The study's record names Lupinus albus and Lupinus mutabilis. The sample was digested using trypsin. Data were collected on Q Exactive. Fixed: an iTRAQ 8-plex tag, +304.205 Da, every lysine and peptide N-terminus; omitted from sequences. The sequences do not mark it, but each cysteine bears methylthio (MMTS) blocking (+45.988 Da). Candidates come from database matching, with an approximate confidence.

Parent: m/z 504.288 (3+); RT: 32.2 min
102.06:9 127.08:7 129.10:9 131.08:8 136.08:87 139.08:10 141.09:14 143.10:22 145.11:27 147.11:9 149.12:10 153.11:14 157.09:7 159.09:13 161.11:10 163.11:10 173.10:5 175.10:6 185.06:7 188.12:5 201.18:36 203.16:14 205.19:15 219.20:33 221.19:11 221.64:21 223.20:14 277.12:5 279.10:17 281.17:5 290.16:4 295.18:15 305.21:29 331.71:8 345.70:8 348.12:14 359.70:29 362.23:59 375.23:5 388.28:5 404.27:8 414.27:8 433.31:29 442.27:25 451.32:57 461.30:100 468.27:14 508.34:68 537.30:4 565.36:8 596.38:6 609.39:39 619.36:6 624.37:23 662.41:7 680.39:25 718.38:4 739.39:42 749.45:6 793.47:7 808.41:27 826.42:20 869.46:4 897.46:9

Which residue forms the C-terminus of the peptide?
Lysine, written K.

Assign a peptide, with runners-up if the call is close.
HFEIGGDK
Posterior probability: 95%

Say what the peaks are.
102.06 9 ?
127.08 7 ?
129.10 9 ?
131.08 8 ?
136.08 87 ?
139.08 10 ?
141.09 14 ?
143.10 22 ?
145.11 27 ?
147.11 9 ?
149.12 10 ?
153.11 14 ?
157.09 7 ?
159.09 13 ?
161.11 10 ?
163.11 10 ?
173.10 5 ?
175.10 6 ?
185.06 7 ?
188.12 5 ?
201.18 36 ?
203.16 14 ?
205.19 15 ?
219.20 33 ?
221.19 11 ?
221.64 21 b1++
223.20 14 ?
277.12 5 ?
279.10 17 ?
281.17 5 ?
290.16 4 ?
295.18 15 b2++
305.21 29 tag ion
331.71 8 ?
345.70 8 ?
348.12 14 ?
359.70 29 b3++
362.23 59 ?
375.23 5 ?
388.28 5 ?
404.27 8 ?
414.27 8 ?
433.31 29 y1-H2O
442.27 25 b1
451.32 57 y1
461.30 100 ?
468.27 14 ?
508.34 68 ?
537.30 4 ?
565.36 8 ?
596.38 6 ?
609.39 39 ?
619.36 6 ?
624.37 23 ?
662.41 7 ?
680.39 25 y4
718.38 4 b3
739.39 42 ?
749.45 6 ?
793.47 7 y5
808.41 27 ?
826.42 20 ?
869.46 4 ?
897.46 9 ?

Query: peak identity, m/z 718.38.
m/z: 718.38 | Ion: b3 | Description: the first 3 residues (HFE), charge 1+